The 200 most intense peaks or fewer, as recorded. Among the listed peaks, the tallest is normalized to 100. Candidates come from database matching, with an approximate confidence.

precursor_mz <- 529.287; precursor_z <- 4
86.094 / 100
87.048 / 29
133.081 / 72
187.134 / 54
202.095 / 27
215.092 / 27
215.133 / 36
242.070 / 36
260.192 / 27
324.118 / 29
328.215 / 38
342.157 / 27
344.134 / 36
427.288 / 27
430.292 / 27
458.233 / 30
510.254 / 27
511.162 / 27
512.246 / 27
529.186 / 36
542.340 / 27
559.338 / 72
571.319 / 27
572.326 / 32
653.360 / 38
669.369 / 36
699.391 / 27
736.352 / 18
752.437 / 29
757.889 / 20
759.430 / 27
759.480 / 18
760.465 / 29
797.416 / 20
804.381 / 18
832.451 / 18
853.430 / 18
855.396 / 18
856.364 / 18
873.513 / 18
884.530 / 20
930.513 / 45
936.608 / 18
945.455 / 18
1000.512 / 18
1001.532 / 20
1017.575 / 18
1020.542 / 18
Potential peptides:
1. TILVVDEIVDSGNSLEAVLK (very likely)
Mods: none | Theoretical neutral mass: 2113.1518 Da | Intensity explained: 29% | Backbone bonds with an ion: 9 of 19 | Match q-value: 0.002 | Neutral mass: 2113.119 Da | Order taken from the database: T1-I2, V5-D10, N13-L15, A17-V18, L19-K20
Peak annotations: 86.094 imm. L/I, 215.133 b(2), 260.192 y(2), 328.215 b(3), 427.288 b(4), 430.292 y(4), 559.338 y(5), 873.513 y(8), 930.513 y(9), 1000.512 y(10)-NH3, 1017.575 y(10)

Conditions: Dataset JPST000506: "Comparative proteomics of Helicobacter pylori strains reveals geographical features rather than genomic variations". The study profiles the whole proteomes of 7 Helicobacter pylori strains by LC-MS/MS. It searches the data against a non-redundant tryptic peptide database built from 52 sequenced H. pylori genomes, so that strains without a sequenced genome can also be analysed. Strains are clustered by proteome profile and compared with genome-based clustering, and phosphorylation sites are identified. The sample: organism: Helicobacter pylori. Digest: trypsin.